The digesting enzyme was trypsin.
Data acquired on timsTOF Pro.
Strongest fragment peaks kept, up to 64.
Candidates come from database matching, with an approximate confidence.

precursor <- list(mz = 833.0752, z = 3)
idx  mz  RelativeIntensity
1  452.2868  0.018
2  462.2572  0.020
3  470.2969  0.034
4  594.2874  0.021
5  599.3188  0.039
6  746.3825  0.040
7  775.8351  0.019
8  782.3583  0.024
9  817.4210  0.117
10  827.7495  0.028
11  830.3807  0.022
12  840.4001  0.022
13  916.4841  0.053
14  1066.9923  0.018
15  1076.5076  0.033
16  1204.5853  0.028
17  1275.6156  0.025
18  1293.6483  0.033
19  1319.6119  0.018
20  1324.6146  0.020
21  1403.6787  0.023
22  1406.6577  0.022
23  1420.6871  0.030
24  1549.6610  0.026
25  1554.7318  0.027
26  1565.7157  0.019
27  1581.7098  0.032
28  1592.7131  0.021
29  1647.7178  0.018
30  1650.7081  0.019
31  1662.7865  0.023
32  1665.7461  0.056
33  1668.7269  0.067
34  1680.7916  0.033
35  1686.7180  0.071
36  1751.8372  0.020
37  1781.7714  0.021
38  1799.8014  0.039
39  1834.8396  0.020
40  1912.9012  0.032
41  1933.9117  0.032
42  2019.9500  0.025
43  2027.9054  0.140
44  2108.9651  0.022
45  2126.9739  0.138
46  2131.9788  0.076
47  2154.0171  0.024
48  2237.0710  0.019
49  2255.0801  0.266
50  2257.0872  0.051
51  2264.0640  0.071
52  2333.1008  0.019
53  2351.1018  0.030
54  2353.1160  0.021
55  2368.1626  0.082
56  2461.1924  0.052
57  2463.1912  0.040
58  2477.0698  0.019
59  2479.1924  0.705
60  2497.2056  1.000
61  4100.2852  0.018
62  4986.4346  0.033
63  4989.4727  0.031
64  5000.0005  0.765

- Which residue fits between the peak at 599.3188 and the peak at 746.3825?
  For a gap of 147.0637, the match is phenylalanine (F), with residue mass 147.0684.

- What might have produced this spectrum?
  EIKVDLIHDDDQC(cam)VAFHDISK
Chance of being right: 99%

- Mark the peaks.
  452.29 = b4-H2O | 462.26 = y4 | 470.30 = b4 | 594.29 = y10-NH3++ | 599.32 = y5 | 746.38 = y6 | 782.36 = b13-H2O++ | 817.42 = y7 | 916.48 = y8 | 1066.99 = b18-H2O++ | 1076.51 = y9 | 1204.59 = y10 | 1275.62 = b11-H2O | 1293.65 = b11 | 1319.61 = y11 | 1403.68 = b12-H2O | 1549.66 = y13 | 1581.71 = b13 | 1662.79 = b14-H2O | 1668.73 = y14-H2O | 1680.79 = b14 | 1686.72 = y14 | 1751.84 = b15 | 1781.77 = y15-H2O | 1799.80 = y15 | 1912.90 = y16 | 2027.91 = y17 | 2108.97 = y18-H2O | 2126.97 = y18 | 2237.07 = y19-H2O | 2255.08 = y19 | 2264.06 = b19 | 2333.10 = b20-H2O | 2351.10 = b20 | 2368.16 = y20 | 2497.21 = parent

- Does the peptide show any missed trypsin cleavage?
  1 (after K3).